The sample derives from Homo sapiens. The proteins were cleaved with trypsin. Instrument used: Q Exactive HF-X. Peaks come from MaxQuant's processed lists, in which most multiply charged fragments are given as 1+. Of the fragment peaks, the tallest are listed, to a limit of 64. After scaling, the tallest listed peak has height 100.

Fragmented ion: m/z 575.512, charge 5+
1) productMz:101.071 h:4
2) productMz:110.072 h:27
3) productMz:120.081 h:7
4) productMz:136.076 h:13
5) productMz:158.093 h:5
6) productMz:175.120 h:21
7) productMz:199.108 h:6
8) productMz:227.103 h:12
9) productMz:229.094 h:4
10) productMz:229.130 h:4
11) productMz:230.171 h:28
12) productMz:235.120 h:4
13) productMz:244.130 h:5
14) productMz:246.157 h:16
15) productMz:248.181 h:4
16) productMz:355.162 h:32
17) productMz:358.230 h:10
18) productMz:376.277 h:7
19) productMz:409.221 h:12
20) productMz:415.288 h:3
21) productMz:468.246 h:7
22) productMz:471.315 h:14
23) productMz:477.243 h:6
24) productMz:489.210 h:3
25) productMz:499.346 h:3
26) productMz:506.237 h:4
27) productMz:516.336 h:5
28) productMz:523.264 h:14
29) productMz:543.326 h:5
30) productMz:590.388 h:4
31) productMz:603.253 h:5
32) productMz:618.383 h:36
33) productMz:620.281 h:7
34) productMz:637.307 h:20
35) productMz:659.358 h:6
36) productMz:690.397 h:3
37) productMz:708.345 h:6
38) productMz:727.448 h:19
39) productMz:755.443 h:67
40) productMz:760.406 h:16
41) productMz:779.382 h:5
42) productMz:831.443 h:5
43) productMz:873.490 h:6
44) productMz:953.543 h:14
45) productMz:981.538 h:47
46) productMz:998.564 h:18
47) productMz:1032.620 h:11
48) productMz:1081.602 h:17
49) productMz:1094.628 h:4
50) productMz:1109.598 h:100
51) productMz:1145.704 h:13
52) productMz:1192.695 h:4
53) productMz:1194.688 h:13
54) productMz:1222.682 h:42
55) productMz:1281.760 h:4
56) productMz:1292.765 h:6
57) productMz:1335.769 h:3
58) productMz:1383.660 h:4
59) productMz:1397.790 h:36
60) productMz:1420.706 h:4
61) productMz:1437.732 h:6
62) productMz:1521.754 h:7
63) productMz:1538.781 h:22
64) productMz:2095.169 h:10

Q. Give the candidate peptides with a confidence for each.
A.
  [TMT6plex]-QLFHPEQLITGK[TMT6plex]EDAANNYAR	almost certain

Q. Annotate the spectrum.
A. 1109.598 = b7 | 755.443 = b4 | 981.538 = b6 | 1222.682 = b8 | 618.383 = b3 | 355.162 = PEQ internal | 230.171 = intact tag | 110.072 = immonium H | 1538.781 = y12 | 175.120 = y1 | 637.307 = y5 | 727.448 = a4 | 1081.602 = a7 | 246.157 = y2 | 471.315 = b2 | 953.543 = a6 | 523.264 = y4 | 136.076 = immonium Y | 1194.688 = a8 | 409.221 = y3 | 227.103 = PE internal | 2095.169 = b14 | 358.230 = b1 | 120.081 = immonium F | 620.281 = y5-NH3 | 468.246 = PEQL internal | 1521.754 = y12-NH3 | 659.358 = GK[TMT6plex]ED internal | 1437.732 = y11 | 199.108 = PE-CO internal | 708.345 = y6 | 158.093 = y1-NH3 | 516.336 = TGK[TMT6plex] internal | 779.382 = y7 | 229.130 = y2-NH3 | 1420.706 = y11-NH3 | 506.237 = y4-NH3 | 101.071 = immonium Q | 229.094 = NN internal | 590.388 = a3 | 235.120 = HP internal | 415.288 = GK[TMT6plex] internal | 1335.769 = b9

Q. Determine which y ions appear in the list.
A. y1, y2, y3, y4, y5, y6, y7, y11 and y12.

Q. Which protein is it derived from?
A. Tubulin alpha-1A chain (TUBA1A, Q71U36), residues 85 to 105 (other genes whose proteins hold it: 5).

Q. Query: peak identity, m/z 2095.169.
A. Ion: b14. m/z: 2095.169. Corresponds to the first 14 residues (QLFHPEQLITGKED), charge 1+.